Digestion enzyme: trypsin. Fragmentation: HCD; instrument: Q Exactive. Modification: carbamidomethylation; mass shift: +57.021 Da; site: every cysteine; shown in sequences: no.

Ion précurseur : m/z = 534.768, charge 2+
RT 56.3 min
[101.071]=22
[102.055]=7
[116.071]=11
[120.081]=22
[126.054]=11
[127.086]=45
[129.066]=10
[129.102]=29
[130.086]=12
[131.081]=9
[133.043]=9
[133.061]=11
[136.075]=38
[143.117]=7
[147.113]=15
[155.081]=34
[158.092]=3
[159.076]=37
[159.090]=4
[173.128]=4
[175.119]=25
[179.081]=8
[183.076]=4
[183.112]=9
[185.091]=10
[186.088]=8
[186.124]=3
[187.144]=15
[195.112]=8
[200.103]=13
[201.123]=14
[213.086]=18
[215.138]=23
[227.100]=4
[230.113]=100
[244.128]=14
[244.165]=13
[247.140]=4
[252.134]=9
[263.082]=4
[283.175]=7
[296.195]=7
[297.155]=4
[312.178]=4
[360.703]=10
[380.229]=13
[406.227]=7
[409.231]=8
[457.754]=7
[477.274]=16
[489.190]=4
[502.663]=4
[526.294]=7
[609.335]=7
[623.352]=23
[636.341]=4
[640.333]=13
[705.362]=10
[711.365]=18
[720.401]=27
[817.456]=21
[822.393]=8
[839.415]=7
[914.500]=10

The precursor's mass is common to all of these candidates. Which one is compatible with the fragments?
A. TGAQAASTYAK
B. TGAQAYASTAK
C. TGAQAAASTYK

The answer is TGAQAYASTAK, option B. Match counts for b and y ions: 6 for A, 8 for B and 6 for C.

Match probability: 0.99
Fragment matches: 147.113 -> y1; 406.227 -> y4; 477.274 -> y5; 640.333 -> y6; 711.365 -> y7; 839.415 -> y8; 159.076 -> b2; 230.113 -> b3; 129.102 -> y1-H2O; 130.086 -> y1-NH3; 201.123 -> y2-NH3; 822.393 -> y8-NH3; 131.081 -> a2; 101.071 -> immonium Q; 136.075 -> immonium Y